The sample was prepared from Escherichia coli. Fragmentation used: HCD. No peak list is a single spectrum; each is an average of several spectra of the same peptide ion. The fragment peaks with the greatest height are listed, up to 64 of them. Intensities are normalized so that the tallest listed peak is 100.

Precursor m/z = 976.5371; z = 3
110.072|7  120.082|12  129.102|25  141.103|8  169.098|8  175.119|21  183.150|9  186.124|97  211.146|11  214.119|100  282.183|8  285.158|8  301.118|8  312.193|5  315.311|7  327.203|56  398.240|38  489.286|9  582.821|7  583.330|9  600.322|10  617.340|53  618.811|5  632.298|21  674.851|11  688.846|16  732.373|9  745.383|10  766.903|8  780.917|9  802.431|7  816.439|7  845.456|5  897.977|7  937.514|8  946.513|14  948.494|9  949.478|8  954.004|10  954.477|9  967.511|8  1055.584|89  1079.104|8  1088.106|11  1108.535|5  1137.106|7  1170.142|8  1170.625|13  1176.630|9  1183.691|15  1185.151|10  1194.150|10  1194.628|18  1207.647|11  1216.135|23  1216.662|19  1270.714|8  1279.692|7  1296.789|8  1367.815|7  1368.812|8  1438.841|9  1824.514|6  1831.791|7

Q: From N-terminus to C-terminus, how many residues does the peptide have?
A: Its length is 28 residues.

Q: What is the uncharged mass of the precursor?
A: 2926.589 Da, i.e. (m/z − 1.00728) × 3.

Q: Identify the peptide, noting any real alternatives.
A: NVIAVPDSLTSQLLAALKPLIDQGGLSR + a potassium ion in place of a proton (+37.956 Da) (site open)
Confidence: firm, 99%

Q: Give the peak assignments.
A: 175.119 = y(1) | 489.286 = y(5) | 617.340 = y(6) | 732.373 = y(7) | 845.456 = y(8) | 1055.584 = y(10) | 1183.691 = y(11) | 1296.789 = y(12) | 1367.815 = y(13) | 1438.841 = y(14) | 1216.135 = y(23)^2+ | 214.119 = b(2) | 327.203 = b(3) | 398.240 = b(4) | 600.322 = y(6)-NH3 | 583.330 = y(11)-H2O^2+ | 1207.647 = y(23)-NH3^2+ | 186.124 = a(2) | 183.150 = internal PL-CO | 211.146 = internal PL | 301.118 = internal DQG | 1368.812 = y(13) isotope

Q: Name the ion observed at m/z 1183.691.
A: At m/z 1183.691: y(11), corresponding to the last 11 residues (KPLIDQGGLSR), charge 1+.

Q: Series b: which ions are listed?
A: b2, b3 and b4.

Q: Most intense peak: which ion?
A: The ion at m/z 214.119 is b(2), corresponding to the first 2 residues (NV), charge 1+.

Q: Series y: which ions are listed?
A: y1, y5, y6, y7, y8, y10, y11, y12, y13, y14 and y23.